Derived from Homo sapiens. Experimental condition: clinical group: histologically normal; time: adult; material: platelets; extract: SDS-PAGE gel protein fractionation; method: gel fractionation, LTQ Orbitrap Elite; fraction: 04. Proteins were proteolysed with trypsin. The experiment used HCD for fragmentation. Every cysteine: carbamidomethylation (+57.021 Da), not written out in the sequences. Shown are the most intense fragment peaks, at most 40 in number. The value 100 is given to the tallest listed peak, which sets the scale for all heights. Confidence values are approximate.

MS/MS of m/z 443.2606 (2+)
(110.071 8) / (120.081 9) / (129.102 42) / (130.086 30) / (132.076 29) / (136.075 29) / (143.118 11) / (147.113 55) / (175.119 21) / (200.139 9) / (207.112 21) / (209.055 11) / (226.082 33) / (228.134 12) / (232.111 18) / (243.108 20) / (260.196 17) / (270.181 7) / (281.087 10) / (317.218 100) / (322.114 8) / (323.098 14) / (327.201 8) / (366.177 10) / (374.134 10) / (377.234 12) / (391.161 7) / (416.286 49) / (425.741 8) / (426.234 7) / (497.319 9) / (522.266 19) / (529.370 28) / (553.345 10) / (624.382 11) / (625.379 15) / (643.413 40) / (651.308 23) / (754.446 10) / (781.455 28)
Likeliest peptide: NQNLVGLK (high, 99%)
Modified residues: none; Molecular formula: C38H68N12O12; Matched intensity: 56%; Bond coverage: 6 of 7; Source protein: Inositol 1,4,5-triphosphate receptor associated 1 (IRAG1, Q9Y6F6); Position in protein: 455-462; Observed mass: 884.507 Da
Peak annotations: y1-H2O 129.102; y1-NH3 130.086; y1 147.113; int. NL-CO 200.139; b2-NH3 226.082; int. NL 228.134; b2 243.108; y2 260.196; int. LVG 270.181; y3 317.218; int. NLV 327.201; y4 416.286; y5 529.370; y6 643.413; y7-NH3 754.446